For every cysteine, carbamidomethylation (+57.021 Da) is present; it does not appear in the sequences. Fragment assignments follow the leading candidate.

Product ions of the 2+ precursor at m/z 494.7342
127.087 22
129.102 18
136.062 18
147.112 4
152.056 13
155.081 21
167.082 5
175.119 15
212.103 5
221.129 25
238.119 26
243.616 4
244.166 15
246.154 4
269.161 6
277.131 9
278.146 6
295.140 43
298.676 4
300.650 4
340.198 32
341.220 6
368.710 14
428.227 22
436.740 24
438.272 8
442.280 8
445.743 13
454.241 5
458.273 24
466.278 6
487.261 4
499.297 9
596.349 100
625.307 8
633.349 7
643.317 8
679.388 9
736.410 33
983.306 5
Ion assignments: {"y1 +R": 175.119, "y2 +A": 246.154, "y4 +PV": 442.280, "y5 +G": 499.297, "y6 +P": 596.349, "y6++": 298.676, "b2 +GP": 155.081, "b3 +G": 212.103, "y7-H3PO4": 679.388, "y7-H3PO4++": 340.198, "y8-H3PO4": 736.410, "y8-H3PO4++": 368.710, "b4-H3PO4": 295.140, "a2": 127.087, "p-H3PO4++": 445.743}
Candidate peptides:
1. GPGT[Phospho]PGPVAR, 99%
Calculated monoisotopic mass: 987.4539 Da; Precursor mass error: -0.0 ppm; Share of listed intensity explained: 54%; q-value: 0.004; Residues the ladder does not order: G1-P2, P7-V8

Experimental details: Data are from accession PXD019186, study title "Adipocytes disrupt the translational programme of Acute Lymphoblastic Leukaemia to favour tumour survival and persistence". Sample: Homo sapiens. Conditions of this sample: strain: Nalm-6; material: leukaemia cells isolated from co-culture; health: acute lymphoblastic leukaemia; medium: RPMI 1640 with 10% FBS; extract: phosphopeptides (TiO2 enrichment). Enzymatic digestion was performed using trypsin. The spectra were recorded on Q Exactive.